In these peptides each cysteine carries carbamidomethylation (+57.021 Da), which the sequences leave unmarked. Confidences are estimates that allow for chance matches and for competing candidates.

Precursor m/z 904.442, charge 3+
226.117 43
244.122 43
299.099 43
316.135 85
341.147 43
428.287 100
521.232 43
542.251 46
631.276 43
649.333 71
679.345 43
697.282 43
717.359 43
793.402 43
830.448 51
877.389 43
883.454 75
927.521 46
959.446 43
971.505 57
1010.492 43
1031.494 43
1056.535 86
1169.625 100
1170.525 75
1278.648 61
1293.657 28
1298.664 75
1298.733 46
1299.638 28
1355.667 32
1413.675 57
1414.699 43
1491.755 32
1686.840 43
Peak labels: y6 649.333, y10 1170.525, b10 1056.535, b11 1169.625, b12 1298.664, b13 1413.675, y8-NH3 877.389, b4-H2O 341.147
Possible identities:
* DGVSVAREIELEDKFENMGAQM[Oxidation]VK (85%)
* DGVSVAREIELEDKFENM[Oxidation]GAQMVK (5%)
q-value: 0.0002
Protein match: Chaperonin GroEL (groEL, P0A6F7)
Precursor neutral mass: 2710.304 Da
Order not fixed by the main ion series: D1-E10, F15-M18, G19-K24

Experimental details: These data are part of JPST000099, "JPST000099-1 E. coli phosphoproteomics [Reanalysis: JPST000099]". The sample was sourced from Escherichia coli. Recorded for this sample: extract: phosphopeptide enrichment. The enzyme used for digestion was trypsin. Recorded on TripleTOF 5600.